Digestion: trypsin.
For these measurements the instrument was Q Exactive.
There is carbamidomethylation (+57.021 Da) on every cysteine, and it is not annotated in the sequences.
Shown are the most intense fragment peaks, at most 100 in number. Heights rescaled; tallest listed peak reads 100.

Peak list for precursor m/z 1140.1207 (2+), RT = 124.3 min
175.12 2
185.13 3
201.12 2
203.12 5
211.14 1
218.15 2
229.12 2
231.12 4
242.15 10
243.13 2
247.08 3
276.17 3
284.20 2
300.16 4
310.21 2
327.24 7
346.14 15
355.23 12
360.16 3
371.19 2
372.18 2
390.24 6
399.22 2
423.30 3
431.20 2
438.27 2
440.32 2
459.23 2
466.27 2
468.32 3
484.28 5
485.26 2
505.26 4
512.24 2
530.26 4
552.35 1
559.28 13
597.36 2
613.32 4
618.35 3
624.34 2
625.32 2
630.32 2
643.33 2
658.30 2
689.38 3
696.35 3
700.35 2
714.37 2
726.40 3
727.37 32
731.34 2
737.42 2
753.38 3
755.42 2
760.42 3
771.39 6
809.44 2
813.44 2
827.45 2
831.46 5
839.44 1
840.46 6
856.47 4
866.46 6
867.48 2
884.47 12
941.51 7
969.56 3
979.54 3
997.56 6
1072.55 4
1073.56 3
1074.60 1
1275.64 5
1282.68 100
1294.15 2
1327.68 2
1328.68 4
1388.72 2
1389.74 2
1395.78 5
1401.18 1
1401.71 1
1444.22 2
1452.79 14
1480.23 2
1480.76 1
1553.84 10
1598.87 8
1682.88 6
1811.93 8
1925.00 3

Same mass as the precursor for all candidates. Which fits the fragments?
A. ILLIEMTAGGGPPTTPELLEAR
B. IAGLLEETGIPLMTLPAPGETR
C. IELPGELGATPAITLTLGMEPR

Candidate B.

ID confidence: 99%
Ions assigned: 175.12: y1, 185.13: b2, 211.14: internal IP, 242.15: b3, 243.13: internal LE, 276.17: y2, 284.20: internal GLL, 327.24: a4, 355.23: b4, 372.18: internal LEE, 440.32: a5, 468.32: b5, 485.26: internal LLEE, 559.28: y5, 597.36: b6, 630.32: y6, 689.38: y13-18^2, 726.40: b7, 727.37: y7, 809.44: b8-18, 827.45: b8, 840.46: y8, 866.46: b9-18, 884.47: b9, 941.51: y9, 969.56: a10, 979.54: b10-18, 997.56: b10, 1072.55: y10, 1282.68: y12, 1395.78: y13, 1452.79: y14, 1553.84: y15, 1682.88: y16, 1811.93: y17, 1925.00: y18
Likely also present: VMDLASGGVSLAMDDNNKPLISDEIAAAIDTAAK/3 at m/z 1139.57, with 218.15: y2, 231.12: b2, 346.14: b3, 390.24: y4, 459.23: b4, 505.26: y5, 618.35: y6, 731.34: b8, 760.42: y8, 831.46: y9, 1275.64: y13, 1388.72: y14, 1598.87: y16